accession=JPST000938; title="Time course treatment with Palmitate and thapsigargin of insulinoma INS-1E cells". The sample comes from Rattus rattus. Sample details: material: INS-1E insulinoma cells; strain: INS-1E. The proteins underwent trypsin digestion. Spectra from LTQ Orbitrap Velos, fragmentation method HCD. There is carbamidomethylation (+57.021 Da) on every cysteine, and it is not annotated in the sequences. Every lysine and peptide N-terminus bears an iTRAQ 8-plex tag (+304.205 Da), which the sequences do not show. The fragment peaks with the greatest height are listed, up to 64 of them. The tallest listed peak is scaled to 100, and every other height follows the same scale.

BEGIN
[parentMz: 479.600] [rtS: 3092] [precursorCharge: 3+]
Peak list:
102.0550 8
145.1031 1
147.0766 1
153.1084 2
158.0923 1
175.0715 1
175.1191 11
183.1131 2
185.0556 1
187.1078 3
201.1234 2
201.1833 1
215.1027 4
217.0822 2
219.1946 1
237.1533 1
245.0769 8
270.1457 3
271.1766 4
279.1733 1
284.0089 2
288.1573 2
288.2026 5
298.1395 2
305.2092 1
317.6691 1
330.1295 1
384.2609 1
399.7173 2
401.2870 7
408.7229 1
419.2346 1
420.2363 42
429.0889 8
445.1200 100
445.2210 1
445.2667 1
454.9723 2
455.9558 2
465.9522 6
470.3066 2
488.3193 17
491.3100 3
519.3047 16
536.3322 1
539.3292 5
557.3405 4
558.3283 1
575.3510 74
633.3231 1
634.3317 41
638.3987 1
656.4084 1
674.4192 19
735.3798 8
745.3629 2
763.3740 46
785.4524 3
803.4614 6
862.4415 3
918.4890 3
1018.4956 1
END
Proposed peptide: DVDEVSSLLR (0.99)
Mods: only the fixed ones; Calculated monoisotopic mass: 1435.7825 Da; Backbone bonds with an ion: 9 of 9; Protein: T-complex protein 1 subunit theta (Cct8, D4ACB8); Protein positions: 156-165
Annotation: Imm-E (102.0550), internal SS-CO (147.0766), y(1)-NH3 (158.0923), internal SS (175.0715), y(1) (175.1191), internal SL-H2O (183.1131), internal VS (187.1078), internal SL (201.1234), internal VD (215.1027), internal DE-CO (217.0822), internal DE (245.0769), internal SSL-H2O (270.1457), y(2)-NH3 (271.1766), y(5)-H2O^2+ (279.1733), internal SSL (288.1573), y(2) (288.2026), intact tag (305.2092), y(3)-NH3 (384.2609), y(3) (401.2870), b(1) (420.2363), y(4)-H2O (470.3066), y(4) (488.3193), a(2) (491.3100), b(2) (519.3047), y(5)-H2O (557.3405), y(5)-NH3 (558.3283), y(5) (575.3510), b(3) (634.3317), y(6)-H2O (656.4084), y(6) (674.4192), a(4) (735.3798), b(4)-H2O (745.3629), b(4) (763.3740), y(7)-H2O (785.4524), y(7) (803.4614), b(5) (862.4415), y(8) (918.4890), b(7)-H2O (1018.4956)